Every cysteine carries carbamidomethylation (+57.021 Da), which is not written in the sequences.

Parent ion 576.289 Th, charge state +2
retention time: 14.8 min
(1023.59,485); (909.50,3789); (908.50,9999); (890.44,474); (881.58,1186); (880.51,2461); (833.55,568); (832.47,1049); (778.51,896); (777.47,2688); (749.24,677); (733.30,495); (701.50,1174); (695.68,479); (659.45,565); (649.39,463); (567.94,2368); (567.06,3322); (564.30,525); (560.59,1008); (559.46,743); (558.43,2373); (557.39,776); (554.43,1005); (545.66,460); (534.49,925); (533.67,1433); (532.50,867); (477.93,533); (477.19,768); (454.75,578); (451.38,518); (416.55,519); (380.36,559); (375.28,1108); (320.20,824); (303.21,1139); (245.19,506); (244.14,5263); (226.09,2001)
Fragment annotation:
244.14,y2 +PK
375.28,y3 +M
701.50,y6 +PTQ
832.47,y7 +M
320.20,b2 +YR
451.38,b3 +M
649.39,b5 +PT
777.47,b6 +Q
908.50,b7 +M
454.75,b7 2+
303.21,b2-NH3
890.44,b7-H2O
880.51,a7
567.06,parent-H2O 2+
778.51,b6 iso1
833.55,y7 iso1
909.50,b7 iso1
Best candidate: YRMPTQMPK
Reliability: high
Alternative assignments: none
Chemical formula: C50H82N14O13S2
Calculated monoisotopic mass: 1150.5627 Da
Bond coverage: 5 of 8
From protein: LysM domain-containing protein (Tb05.45E22.300, Q57Z45)
Observed mass: 1150.563 Da

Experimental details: The biological material was derived from Trypanosoma brucei brucei TREU927. Sample conditions: strain: TREU927; material: affinity-purified mitoribosomal small subunit assembly intermediate. Proteolysis was carried out with trypsin. The mass spectrometer was LTQ Orbitrap Elite. Fragments were measured at unit resolution, so match them within 0.5 m/z.